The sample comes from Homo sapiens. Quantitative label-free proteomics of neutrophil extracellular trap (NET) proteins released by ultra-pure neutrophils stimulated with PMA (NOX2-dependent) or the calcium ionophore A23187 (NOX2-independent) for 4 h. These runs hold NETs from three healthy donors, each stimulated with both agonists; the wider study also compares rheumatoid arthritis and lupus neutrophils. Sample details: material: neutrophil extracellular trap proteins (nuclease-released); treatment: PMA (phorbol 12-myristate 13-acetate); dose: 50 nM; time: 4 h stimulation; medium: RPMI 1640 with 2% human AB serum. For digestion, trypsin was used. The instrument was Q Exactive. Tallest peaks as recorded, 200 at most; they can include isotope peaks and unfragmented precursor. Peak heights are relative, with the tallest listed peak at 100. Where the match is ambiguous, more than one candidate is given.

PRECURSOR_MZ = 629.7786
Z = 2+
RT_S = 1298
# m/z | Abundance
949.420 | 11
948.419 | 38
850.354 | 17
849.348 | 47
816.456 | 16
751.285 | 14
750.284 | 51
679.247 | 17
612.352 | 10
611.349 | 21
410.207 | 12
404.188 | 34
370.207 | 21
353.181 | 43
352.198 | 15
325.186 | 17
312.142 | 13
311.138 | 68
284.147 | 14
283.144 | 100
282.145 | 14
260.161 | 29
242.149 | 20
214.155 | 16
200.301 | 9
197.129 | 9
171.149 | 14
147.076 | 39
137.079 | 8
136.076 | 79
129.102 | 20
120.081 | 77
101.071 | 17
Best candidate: FYVVAC(cam)DNRD, probability 99%
Elemental formula: C54H79N15O18S | Precursor mass error: -1.7 ppm | Share of listed intensity explained: 64% | Source protein: Eosinophil cationic protein (RNASE3, P12724) | Organism: Homo sapiens | Termini: one end was not made by the enzyme | Residues the ladder does not order: F1-Y2, C6-D7, N8-D10
What each peak is: 120.081 F immonium, 136.076 Y immonium, 137.079 Y immonium M+1, 283.144 a2, 284.147 a2 M+1, 311.138 b2, 312.142 b2 M+1, 404.188 y3, 410.207 b3, 679.247 y5, 750.284 y6, 751.285 y6 M+1, 849.348 y7, 850.354 y7 M+1, 948.419 y8, 949.420 y8 M+1